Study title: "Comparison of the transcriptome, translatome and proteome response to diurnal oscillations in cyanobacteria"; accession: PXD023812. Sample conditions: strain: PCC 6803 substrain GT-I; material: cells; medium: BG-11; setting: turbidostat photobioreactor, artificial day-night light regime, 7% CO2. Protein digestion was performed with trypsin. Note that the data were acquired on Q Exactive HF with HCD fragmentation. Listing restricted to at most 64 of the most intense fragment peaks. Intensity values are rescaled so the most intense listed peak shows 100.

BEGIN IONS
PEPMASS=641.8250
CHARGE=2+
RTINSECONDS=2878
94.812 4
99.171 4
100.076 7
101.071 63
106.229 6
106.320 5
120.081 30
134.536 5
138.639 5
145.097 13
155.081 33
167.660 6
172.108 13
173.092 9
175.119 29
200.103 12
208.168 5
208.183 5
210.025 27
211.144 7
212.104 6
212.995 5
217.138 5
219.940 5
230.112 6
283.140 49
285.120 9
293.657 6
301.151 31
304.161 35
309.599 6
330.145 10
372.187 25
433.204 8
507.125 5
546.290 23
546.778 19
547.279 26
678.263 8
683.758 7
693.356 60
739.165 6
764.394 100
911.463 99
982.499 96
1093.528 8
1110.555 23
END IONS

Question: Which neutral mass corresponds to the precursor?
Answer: By the relation M = (m/z − 1.00728) × 2, M is 1281.635 Da.

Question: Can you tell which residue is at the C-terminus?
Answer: Arginine, i.e. R.

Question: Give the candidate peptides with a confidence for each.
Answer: {"ATQAFAFLEER": "99%"}

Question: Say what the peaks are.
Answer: 101.071 -> Q immonium; 120.081 -> F immonium; 145.097 -> a2; 155.081 -> b2-H2O; 172.108 -> internal-QA-CO; 173.092 -> b2; 175.119 -> y1; 200.103 -> internal-QA; 212.104 -> internal-TQ-H2O; 230.112 -> internal-TQ; 283.140 -> b3-H2O; 301.151 -> b3; 304.161 -> y2; 372.187 -> b4; 433.204 -> y3; 546.290 -> y4; 546.778 -> y9-H2O^2+; 693.356 -> y5; 764.394 -> y6; 911.463 -> y7; 982.499 -> y8; 1093.528 -> y9-NH3; 1110.555 -> y9

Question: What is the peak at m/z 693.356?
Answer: The ion observed at m/z 693.356 is y5. It represents the last 5 residues (FLEER), charge 1+.